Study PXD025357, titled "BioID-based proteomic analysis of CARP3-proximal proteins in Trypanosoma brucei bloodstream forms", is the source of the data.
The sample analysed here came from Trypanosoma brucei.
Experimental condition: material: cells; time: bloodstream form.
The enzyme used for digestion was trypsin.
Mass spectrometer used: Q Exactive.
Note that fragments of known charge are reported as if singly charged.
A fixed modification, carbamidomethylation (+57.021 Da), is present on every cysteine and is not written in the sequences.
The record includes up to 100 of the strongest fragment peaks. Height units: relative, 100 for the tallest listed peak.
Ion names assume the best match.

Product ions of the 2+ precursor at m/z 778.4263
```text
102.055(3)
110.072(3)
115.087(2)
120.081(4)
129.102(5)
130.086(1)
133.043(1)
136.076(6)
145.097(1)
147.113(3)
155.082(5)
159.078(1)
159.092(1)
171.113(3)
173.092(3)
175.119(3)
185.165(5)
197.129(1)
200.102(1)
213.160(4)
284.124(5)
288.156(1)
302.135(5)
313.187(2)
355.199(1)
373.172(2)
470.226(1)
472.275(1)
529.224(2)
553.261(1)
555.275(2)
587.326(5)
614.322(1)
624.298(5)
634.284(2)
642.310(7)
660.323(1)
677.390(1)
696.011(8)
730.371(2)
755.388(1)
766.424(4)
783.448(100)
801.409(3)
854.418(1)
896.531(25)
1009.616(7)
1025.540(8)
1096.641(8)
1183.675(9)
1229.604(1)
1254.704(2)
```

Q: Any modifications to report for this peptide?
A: No, there is none to report.

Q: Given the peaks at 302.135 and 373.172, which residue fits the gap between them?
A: The gap amounts to 71.037; the matching residue is alanine (A) at residue mass 71.037.

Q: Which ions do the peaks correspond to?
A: 175.119 = y1 +R, 587.326 = y5, 783.448 = y7 +PV, 896.531 = y8 +I, 1009.616 = y9 +L, 1096.641 = y10 +S, 1183.675 = y11 +S, 1254.704 = y12 +A, 173.092 = b2 +AT, 302.135 = b3 +E, 373.172 = b4 +A, 660.323 = b7 +SSL, 766.424 = y7-NH3, 155.082 = b2-H2O, 284.124 = b3-H2O, 529.224 = b6-H2O, 642.310 = b7-H2O, 755.388 = b8-H2O, 145.097 = a2, 159.078 = internal AS, 171.113 = internal GL, 197.129 = internal PV, 288.156 = internal SSL, 102.055 = imm. E

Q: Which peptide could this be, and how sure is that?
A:
* ATEASSLIPVGLQNR, near certain, 99%

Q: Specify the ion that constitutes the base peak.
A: Assignment for m/z 783.448: y7, i.e. the last 7 residues (PVGLQNR), charge 1+.

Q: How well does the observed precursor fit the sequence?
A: Theoretical m/z 778.4256; mass error +0.9 ppm.

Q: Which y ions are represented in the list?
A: y1, y5, y7, y8, y9, y10, y11 and y12.